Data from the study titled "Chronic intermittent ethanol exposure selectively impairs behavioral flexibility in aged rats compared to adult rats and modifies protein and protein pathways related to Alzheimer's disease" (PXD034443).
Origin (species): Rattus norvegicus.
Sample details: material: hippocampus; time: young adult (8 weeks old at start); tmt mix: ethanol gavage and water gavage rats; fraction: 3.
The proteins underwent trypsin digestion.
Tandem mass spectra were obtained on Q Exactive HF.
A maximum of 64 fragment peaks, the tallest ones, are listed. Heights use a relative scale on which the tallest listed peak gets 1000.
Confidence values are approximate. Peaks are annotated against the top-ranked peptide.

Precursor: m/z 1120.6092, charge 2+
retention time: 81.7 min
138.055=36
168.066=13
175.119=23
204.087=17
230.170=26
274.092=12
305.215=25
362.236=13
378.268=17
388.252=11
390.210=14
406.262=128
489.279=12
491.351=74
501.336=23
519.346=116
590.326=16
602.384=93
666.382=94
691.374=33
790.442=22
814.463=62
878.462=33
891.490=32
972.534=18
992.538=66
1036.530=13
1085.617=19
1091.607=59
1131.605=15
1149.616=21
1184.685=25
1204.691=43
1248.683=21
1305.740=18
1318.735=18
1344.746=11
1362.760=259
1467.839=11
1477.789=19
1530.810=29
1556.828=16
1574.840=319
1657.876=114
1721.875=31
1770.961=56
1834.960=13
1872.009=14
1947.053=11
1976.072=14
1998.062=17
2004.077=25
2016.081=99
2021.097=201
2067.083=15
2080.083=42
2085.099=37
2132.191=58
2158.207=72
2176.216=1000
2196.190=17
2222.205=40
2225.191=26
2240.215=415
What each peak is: {"175.119": "y(1) +R", "390.210": "y(3) +QS", "489.279": "y(4) +V", "590.326": "y(5) +T", "691.374": "y(6) +T", "790.442": "y(7) +V", "891.490": "y(8) +T", "992.538": "y(9) +T", "1091.607": "y(10) +V", "1204.691": "y(11) +I", "1305.740": "y(12) +T", "1362.760": "y(13) +G", "1477.789": "y(14) +D", "1574.840": "y(15) +P", "1721.875": "y(16) +M(ox)", "1834.960": "y(17) +I", "406.262": "b(1) +(tmtpro)-T", "519.346": "b(2) +I", "666.382": "b(3) +M(ox)", "878.462": "b(5) +PD", "1036.530": "b(7) +GT", "1149.616": "b(8) +I", "1248.683": "b(9) +V", "1344.746": "y(13)-H2O", "1556.828": "y(15)-H2O", "1657.876": "y(16)-CH4SO", "1770.961": "y(17)-CH4SO", "501.336": "b(2)-H2O", "602.384": "b(3)-CH4SO", "814.463": "b(5)-CH4SO", "972.534": "b(7)-CH4SO", "1085.617": "b(8)-CH4SO", "1131.605": "b(8)-H2O", "1184.685": "b(9)-CH4SO", "378.268": "a(1)", "491.351": "a(2)", "2240.215": "prec", "305.215": "tag ion"}
Shortlist:
1) (tmtpro)-TIM(ox)PDGTIVTTVTTVQSR (99%)
PTMs: a TMTpro tag on the N-terminus and oxidation on M3 | Molecular formula: C89[13C]7H167N23[15N]2O33S | Calculated mass: 2239.2054 Da | Error: -0.7 ppm | Source protein: C2CD2-like (C2cd2l, F7EUW3) | Residues: 438-455 | Precursor neutral mass: 2239.204 Da | Order not fixed by the main ion series: Q16-S17